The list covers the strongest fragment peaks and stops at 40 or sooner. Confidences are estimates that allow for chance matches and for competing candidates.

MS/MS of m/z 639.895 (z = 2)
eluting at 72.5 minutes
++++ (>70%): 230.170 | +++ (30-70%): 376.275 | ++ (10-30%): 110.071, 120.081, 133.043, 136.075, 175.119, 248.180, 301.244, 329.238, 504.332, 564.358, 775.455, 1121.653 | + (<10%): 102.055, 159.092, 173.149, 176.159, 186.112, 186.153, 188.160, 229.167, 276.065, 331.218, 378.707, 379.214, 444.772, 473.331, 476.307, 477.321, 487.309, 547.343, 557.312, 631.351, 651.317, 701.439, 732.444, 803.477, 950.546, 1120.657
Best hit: (tmt)-VFALDQK(tmt), probability 98%
Modifications: a TMT 6/10/11-plex tag on the N-terminus and a TMT 6/10/11-plex tag on K7; Monoisotopic mass: 1277.7749 Da; Matched intensity: 53%; Neutral mass: 1277.775 Da; Residues the ladder does not order: L4-D5
Ion assignments: F immonium (120.081), tag ion (230.170), a_1 (301.244), b_1 (329.238), y_1 (376.275), b_2 (476.307), y_2-NH3 (487.309), y_2 (504.332), b_3 (547.343), y_4 (732.444), b_5 (775.455), y_5 (803.477), y_6 (950.546)

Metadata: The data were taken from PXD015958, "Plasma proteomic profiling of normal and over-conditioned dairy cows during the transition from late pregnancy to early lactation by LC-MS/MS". The material is from Bos taurus. Conditions of this sample: strain: Holstein; material: blood plasma. Peptides were produced with trypsin as the protease. The mass spectrometer was Q Exactive Plus.